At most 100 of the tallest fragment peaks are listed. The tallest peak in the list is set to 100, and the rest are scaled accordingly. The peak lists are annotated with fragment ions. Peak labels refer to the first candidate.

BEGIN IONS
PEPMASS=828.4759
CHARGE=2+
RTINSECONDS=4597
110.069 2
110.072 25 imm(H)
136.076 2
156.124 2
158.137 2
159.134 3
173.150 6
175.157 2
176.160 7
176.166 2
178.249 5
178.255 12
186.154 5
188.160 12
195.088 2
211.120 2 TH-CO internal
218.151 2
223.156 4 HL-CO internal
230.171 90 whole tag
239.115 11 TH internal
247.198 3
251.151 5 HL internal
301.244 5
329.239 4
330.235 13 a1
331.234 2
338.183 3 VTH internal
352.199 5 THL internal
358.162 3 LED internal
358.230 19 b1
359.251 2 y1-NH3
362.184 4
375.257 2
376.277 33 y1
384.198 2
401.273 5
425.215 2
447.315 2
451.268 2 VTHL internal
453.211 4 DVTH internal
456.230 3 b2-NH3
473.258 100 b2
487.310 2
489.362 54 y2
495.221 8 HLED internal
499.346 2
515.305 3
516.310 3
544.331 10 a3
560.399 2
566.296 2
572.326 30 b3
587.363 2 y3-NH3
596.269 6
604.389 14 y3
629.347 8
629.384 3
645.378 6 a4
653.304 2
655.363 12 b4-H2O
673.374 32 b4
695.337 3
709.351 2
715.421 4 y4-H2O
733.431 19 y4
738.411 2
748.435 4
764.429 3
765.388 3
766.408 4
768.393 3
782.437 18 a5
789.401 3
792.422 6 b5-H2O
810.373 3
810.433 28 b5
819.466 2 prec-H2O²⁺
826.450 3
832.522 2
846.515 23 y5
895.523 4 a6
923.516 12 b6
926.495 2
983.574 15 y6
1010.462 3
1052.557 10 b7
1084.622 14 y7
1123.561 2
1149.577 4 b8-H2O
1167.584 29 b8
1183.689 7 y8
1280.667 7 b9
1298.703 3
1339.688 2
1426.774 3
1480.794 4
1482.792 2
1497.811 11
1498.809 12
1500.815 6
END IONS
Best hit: [TMT6plex]-QDVTHLEDLK[TMT6plex]
Chance of being right: 0.99
Mods: a TMT 6/10/11-plex tag on the N-terminus and a TMT 6/10/11-plex tag on K10 | Backbone bonds with an ion: 9 of 9 | Source protein: RNA binding S1 domain protein (Dhaf_1388, B8G2C6) | Taxon: Desulfitobacterium hafniense | Stretches of unproven order: none

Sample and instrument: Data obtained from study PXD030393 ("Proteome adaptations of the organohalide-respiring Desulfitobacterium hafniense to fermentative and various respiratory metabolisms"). In terms of species, the sample is from Desulfitobacterium hafniense DCB-2. Sample conditions: strain: DCB-2; material: cells; extract: OFF-Gel peptide fraction; fraction: 02. Cleavage enzyme: trypsin. Fragmentation: HCD; instrument: Orbitrap Fusion Lumos.